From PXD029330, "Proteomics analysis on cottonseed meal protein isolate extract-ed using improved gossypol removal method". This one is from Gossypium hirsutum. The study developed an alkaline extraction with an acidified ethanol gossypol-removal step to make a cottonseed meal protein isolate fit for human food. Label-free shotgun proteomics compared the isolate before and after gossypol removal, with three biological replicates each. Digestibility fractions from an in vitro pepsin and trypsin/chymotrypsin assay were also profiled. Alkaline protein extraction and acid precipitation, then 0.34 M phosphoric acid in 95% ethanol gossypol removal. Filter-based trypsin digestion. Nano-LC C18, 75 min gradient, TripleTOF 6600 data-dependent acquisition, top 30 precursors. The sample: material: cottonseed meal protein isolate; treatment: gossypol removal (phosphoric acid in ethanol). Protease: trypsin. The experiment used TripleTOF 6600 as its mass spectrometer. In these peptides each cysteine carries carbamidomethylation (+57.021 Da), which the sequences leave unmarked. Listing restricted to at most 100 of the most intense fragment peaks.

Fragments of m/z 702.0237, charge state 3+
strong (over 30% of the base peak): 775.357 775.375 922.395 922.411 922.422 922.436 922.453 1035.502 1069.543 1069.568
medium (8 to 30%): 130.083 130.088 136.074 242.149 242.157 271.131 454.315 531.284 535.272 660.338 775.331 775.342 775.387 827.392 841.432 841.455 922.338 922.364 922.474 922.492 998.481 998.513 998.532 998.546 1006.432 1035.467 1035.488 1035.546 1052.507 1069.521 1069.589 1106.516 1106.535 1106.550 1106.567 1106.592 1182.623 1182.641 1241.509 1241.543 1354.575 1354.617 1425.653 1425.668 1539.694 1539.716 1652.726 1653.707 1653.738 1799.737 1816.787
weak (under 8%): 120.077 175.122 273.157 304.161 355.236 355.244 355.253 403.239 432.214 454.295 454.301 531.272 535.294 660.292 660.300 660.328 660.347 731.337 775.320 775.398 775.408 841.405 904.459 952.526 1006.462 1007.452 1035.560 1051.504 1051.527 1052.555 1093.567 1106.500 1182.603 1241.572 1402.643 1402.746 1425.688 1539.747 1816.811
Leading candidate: (me2)-IQIVSENGEAIFDEQVER [low, 40%]
Measured neutral mass: 2103.049 Da
Peak labels: 922.422 y7, 775.357 y6, 1069.543 b10, 1035.502 y8, 1106.550 y9, 998.513 b9, 1182.641 b11, 1052.507 b10-NH3, 531.284 y4, 660.328 y5, 1051.527 b10-H2O, 175.122 y1, 304.161 y2